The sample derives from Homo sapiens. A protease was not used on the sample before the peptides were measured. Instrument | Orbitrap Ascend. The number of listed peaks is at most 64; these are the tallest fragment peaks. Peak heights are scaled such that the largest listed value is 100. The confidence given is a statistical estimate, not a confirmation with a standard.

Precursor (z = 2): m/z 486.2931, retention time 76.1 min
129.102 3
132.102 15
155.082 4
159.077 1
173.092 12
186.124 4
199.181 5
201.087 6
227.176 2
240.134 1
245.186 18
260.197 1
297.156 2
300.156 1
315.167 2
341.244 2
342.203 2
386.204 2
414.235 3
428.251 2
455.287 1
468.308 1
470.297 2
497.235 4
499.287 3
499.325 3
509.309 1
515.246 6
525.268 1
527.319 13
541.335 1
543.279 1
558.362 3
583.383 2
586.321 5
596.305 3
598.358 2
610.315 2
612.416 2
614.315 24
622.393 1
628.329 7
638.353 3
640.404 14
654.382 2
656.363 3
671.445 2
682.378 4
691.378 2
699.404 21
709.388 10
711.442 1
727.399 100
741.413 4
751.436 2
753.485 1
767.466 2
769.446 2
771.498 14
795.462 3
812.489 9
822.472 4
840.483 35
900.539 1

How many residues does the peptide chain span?
Residues: 9.

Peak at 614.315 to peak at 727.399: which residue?
The match is leucine or isoleucine (L/I): gap 113.084, residue mass 113.084.

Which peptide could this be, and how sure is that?
AEGKEVLLL, probability 99%

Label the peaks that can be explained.
132.102 -> y1, 173.092 -> a2, 186.124 -> internal GK, 201.087 -> b2, 227.176 -> y2-H2O, 245.186 -> y2, 297.156 -> internal EGK-H2O, 315.167 -> internal EGK, 342.203 -> internal EVL, 386.204 -> b4, 414.235 -> internal GKEV, 455.287 -> internal EVLL, 470.297 -> internal KEVL, 497.235 -> b5-H2O, 515.246 -> b5, 586.321 -> a6, 596.305 -> b6-H2O, 614.315 -> b6, 699.404 -> a7, 709.388 -> b7-H2O, 727.399 -> b7, 753.485 -> y7-H2O, 771.498 -> y7, 812.489 -> a8, 822.472 -> b8-H2O, 840.483 -> b8, 900.539 -> y8

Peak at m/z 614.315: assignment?
m/z: 614.315 | Ion: b6 | Description: the first 6 residues (AEGKEV), charge 1+